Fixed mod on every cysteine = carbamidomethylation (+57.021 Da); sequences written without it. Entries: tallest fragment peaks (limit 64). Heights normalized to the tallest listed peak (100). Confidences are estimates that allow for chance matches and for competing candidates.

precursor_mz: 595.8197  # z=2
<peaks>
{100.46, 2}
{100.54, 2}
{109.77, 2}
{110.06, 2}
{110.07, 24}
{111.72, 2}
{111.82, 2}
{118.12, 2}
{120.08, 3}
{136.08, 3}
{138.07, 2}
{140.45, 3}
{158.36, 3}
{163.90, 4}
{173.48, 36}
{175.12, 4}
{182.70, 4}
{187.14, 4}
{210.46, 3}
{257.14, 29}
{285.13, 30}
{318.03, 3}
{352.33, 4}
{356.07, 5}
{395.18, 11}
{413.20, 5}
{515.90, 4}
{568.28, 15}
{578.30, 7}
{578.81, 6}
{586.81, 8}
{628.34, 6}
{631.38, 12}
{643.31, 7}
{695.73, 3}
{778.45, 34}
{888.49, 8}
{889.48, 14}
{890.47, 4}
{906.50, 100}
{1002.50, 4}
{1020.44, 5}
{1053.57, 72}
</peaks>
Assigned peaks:
- y1+, 175.12
- y5+, 631.38
- y6+, 778.45
- y7+, 906.50
- y8+, 1053.57
- b2+, 285.13
- b3+, 413.20
- y7-H2O+, 888.49
- y7-NH3+, 889.48
- b3-H2O+, 395.18
- a2+, 257.14
- precursor-H2O++, 586.81
- immonium H, 110.07
- immonium F, 120.08
Proposed peptide: HFQFTLLER (0.99)
Modified residues: none | Molecular formula: C56H83N15O14 | Calculated mass: 1189.6244 Da | Error: +0.4 ppm | Explained intensity: 70% | Bonds covered: 5 of 8 | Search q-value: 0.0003 | Protein's organism: Schizosaccharomyces japonicus | Precursor neutral mass: 1189.625 Da | Stretches of unproven order: T5-E8

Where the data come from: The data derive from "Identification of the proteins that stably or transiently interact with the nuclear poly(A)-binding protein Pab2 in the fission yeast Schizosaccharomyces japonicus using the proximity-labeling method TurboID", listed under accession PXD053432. Sample origin: Schizosaccharomyces japonicus. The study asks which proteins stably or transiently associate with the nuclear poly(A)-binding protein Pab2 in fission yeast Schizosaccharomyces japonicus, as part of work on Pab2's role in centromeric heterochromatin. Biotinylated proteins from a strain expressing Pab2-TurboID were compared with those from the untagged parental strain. The sample: material: vegetative cells; genotype: Pab2-TurboID fusion; treatment: bait: Pab2-TurboID proximity labeling; extract: streptavidin enrichment of biotinylated proteins. Protease for the digest: trypsin. For these measurements the instrument was Orbitrap Fusion and fragmentation was done by HCD.